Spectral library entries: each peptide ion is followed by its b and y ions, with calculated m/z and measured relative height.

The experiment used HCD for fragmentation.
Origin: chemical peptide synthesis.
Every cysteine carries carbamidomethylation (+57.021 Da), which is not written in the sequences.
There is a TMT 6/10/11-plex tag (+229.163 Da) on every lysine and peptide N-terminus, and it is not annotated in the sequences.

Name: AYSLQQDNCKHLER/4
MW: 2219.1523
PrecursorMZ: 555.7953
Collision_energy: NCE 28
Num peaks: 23
175.119 64 y1
277.656 32 y4++
304.162 64 y2
395.884 161 y7+++
417.246 64 y3
434.226 32 y8+++
456.285 64 y5++
464.271 97 b2
476.912 97 y9+++
519.598 97 y10+++
536.300 97 y6++
551.303 999 b3
554.305 64 y4
557.293 32 y11+++
593.322 290 y7++
601.979 129 b11+++
639.673 64 b12+++
650.835 580 y8++
664.387 451 b4
682.688 64 b13+++
714.864 838 y9++
778.894 322 y10++
792.445 129 b5

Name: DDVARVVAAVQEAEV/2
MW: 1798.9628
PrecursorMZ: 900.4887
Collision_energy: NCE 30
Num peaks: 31
247.129 20 y2
318.166 20 y3
345.197 80 b1
447.209 20 y4
460.224 200 b2
492.787 40 b7++
528.306 50 b8++
559.292 30 b3
563.825 110 b9++
575.267 30 y5
613.359 130 b10++
630.330 10 b4
674.336 10 y6
677.388 320 b11++
741.909 919 b12++
777.428 719 b13++
786.431 30 b5
816.410 10 y8
841.949 999 b14++
885.499 20 b6
984.568 60 b7
1055.605 50 b8
1126.642 70 b9
1170.648 10 y11
1225.710 110 b10
1241.685 20 y12
1340.753 70 y13
1353.769 50 b11
1455.780 30 y14
1482.811 40 b12
1553.849 20 b13

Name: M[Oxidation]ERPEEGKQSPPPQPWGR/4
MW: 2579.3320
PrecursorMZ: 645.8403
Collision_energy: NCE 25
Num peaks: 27
175.119 262 y1
258.140 95 y4++
331.678 357 b3++
370.696 71 y6++
419.222 107 y7++
444.726 143 b5++
467.748 321 y8++
509.247 178 b6++
515.273 345 y4
520.613 178 b9+++
549.624 714 b10+++
581.975 274 b11+++
614.326 333 b12+++
643.331 107 y5
689.363 999 b14+++
692.371 202 y16+++
716.387 95 b8++
740.384 404 y6
782.433 333 y12++
783.740 166 b16+++
802.747 250 b17+++
823.932 226 b10++
837.437 369 y7
846.955 131 y13++
934.489 404 y8
960.002 392 y15++
1033.541 143 b14++

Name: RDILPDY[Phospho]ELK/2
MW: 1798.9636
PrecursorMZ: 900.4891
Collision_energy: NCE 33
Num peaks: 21
376.276 999 y1
386.271 529 b1
470.277 10 b6++
489.360 390 y2
501.298 669 b2
614.382 669 b3
618.402 80 y3
656.313 30 b8++
712.855 20 b9++
727.466 899 b4
824.519 20 b5
861.432 879 y4
939.546 929 b6
976.459 70 y5
1073.512 769 y6
1182.576 20 b7
1186.596 390 y7
1299.680 190 y8
1311.618 100 b8
1414.707 150 y9
1424.702 90 b9

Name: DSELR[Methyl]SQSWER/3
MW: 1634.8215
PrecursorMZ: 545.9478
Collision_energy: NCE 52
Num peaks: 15
175.119 999 y1
304.162 120 y2
345.197 440 b1
422.740 30 b5++
432.229 450 b2
466.256 30 b6++
490.241 110 y3
530.285 40 b7++
538.286 30 y8++
561.272 699 b3
577.273 170 y4
674.356 140 b4
705.331 70 y5
792.363 230 y6
962.480 30 y7

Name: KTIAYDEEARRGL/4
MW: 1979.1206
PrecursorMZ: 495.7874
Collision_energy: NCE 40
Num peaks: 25
132.102 30 y1
189.123 30 y2
286.685 629 y5++
294.218 90 b1++
344.742 290 b2++
351.206 190 y6++
401.284 509 b3++
415.728 599 y7++
436.802 799 b4++
473.241 20 y8++
501.326 10 y4
518.334 180 b5++
545.975 10 b10+++
554.773 30 y9++
575.847 999 b6++
587.428 20 b1
590.291 110 y10++
640.369 170 b7++
646.833 30 y11++
688.476 20 b2
697.357 40 y12++
704.890 70 b8++
830.448 20 y7
872.597 10 b4
1179.575 10 y10